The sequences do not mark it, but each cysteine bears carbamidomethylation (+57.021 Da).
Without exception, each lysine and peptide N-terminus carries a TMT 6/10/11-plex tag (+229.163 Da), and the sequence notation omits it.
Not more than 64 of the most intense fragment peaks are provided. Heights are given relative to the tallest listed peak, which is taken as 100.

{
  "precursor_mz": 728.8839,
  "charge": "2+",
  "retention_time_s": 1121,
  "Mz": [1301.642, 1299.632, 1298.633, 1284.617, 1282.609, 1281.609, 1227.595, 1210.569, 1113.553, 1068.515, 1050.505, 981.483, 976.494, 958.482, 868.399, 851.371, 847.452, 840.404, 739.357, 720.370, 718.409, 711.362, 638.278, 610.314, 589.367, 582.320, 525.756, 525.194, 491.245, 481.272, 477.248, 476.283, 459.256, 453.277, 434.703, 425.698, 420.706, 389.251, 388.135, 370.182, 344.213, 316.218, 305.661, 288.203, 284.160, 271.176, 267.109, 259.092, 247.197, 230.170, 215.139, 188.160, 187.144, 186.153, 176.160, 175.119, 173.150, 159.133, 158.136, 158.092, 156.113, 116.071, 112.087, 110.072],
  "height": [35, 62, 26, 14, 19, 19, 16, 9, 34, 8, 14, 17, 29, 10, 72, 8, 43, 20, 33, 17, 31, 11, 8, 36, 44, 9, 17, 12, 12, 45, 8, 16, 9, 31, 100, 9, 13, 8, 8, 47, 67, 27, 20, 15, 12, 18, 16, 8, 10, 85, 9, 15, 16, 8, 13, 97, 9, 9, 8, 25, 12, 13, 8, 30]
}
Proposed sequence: NHEEEISTLR - 0.99
Formula: C58[13C]4H102N17[15N]O22 | Calculated mass: 1455.7521 Da | Precursor error: +0.8 ppm | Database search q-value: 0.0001 | Protein's organism: Homo sapiens
Peak identities:
ion	m/z
y1	175.119
y2	288.203
y3	389.251
y4	476.283
y5	589.367
y6	718.409
y7	847.452
y8	976.494
y9	1113.553
b1	344.213
b2	481.272
b3	610.314
b4	739.357
b5	868.399
b5++	434.703
b6	981.483
b6++	491.245
b7	1068.515
y1-NH3	158.092
y2-NH3	271.176
y4-NH3	459.256
y8-H2O	958.482
b5-NH3	851.371
b5-H2O++	425.698
b7-H2O	1050.505
b7-H2O++	525.756
a1	316.218
a2	453.277
a3	582.320
a4	711.362
a5	840.404
parent-NH3++	720.370
int TL-CO	187.144
int TL	215.139
int EE	259.092
int HE	267.109
int EEE	388.135
int HEEE	525.194
H immonium	110.072
R-NH3 immonium	112.087
cleaved tag	230.170

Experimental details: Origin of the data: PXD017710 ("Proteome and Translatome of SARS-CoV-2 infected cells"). The sample derives from Homo sapiens. Conditions of this sample: run type: fraction series; material: cells; fraction: 1. Enzyme: trypsin. These are HCD spectra acquired on Q Exactive HF.